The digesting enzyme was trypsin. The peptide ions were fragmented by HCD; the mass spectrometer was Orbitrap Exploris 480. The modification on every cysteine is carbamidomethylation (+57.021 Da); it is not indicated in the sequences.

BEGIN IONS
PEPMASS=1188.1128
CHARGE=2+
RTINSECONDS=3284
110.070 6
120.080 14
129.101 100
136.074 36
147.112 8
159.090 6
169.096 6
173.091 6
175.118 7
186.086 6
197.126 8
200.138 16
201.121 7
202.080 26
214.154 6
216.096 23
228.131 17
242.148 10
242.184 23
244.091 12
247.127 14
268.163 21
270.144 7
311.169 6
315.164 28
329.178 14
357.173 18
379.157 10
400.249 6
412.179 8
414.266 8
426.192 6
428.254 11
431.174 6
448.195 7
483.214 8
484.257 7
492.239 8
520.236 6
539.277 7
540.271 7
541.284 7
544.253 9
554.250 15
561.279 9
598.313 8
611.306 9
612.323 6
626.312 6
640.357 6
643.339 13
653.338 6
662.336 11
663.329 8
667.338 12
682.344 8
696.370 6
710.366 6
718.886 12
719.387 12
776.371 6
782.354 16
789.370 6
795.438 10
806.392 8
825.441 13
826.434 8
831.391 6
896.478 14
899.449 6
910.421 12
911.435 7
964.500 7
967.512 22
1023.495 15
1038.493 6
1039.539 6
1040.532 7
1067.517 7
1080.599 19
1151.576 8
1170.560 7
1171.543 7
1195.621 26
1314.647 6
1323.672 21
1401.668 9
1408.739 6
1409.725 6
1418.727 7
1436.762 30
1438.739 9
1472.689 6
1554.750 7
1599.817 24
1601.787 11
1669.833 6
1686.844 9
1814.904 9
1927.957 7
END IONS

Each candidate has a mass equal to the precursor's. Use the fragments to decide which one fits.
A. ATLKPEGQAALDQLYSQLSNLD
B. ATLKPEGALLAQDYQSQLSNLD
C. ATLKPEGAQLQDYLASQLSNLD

A. b and y ions matched to peaks: 21 for A, 12 for B and 12 for C.

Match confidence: confident
Peaks accounted for:
- imm(Y), 136.074
- b2+, 173.091
- y2+, 247.127
- b3-H2O+, 268.163
- SQL-H2O internal, 311.169
- LSN internal, 315.164
- SQL internal, 329.178
- LDQ internal, 357.173
- YSQ internal, 379.157
- PEGQ internal, 412.179
- b4+, 414.266
- y4-NH3+, 431.174
- y4+, 448.195
- PEGQA internal, 483.214
- QLYS internal, 492.239
- DQLY internal, 520.236
- y5-NH3+, 544.253
- PEGQAA internal, 554.250
- y5+, 561.279
- b12++, 598.313
- b6+, 640.357
- b13-H2O++, 653.338
- b13++, 662.336
- b14-NH3++, 710.366
- b14++, 718.886
- b14++ 13C, 719.387
- y7+, 776.371
- b8+, 825.441
- b9+, 896.478
- b17-NH3++, 899.449
- b18++, 964.500
- b10+, 967.512
- b11+, 1080.599
- b12+, 1195.621
- b13+, 1323.672
- b14-H2O+, 1418.727
- b14+, 1436.762
- b15+, 1599.817
- b16-NH3+, 1669.833
- b16+, 1686.844
- b17+, 1814.904
- b18+, 1927.957